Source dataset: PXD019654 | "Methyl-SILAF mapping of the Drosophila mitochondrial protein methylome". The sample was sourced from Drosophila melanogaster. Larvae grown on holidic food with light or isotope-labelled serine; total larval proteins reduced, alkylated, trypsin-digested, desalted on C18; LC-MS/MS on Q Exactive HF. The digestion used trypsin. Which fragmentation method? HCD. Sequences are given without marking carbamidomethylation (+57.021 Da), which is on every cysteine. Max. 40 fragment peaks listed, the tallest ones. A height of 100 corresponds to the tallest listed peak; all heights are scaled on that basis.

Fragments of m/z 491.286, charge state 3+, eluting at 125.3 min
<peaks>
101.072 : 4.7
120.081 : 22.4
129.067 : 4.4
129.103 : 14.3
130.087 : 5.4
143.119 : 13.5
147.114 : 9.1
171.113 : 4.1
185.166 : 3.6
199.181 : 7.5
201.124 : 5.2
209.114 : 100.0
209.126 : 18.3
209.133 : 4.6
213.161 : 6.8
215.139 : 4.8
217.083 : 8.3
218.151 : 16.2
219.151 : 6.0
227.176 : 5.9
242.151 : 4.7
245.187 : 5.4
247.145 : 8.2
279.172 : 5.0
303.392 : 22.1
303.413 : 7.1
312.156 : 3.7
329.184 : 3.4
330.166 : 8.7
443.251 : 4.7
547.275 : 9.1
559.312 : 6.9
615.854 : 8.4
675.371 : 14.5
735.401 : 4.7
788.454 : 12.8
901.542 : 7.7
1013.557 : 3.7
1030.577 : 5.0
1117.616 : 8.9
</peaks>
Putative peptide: AGIISELLKAEEAK (99%)
Modifications: none | Theoretical neutral mass: 1470.8294 Da | Matched intensity: 38% | Cleavages seen: 10 of 13 | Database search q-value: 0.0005 | Organism: Drosophila melanogaster
Matched peaks: a2+ (101.072); b2+ (129.067); y1-H2O+ (129.103); y1-NH3+ (130.087); y1+ (147.114); y2-NH3+ (201.124); y2+ (218.151); b3+ (242.151); y3-H2O+ (329.184); y3-NH3+ (330.166); int(IISE) (443.251); y5+ (547.275); y10++ (559.312); y11++ (615.854); y6+ (675.371); y7+ (788.454); y8+ (901.542); y9-NH3+ (1013.557); y9+ (1030.577); y10+ (1117.616)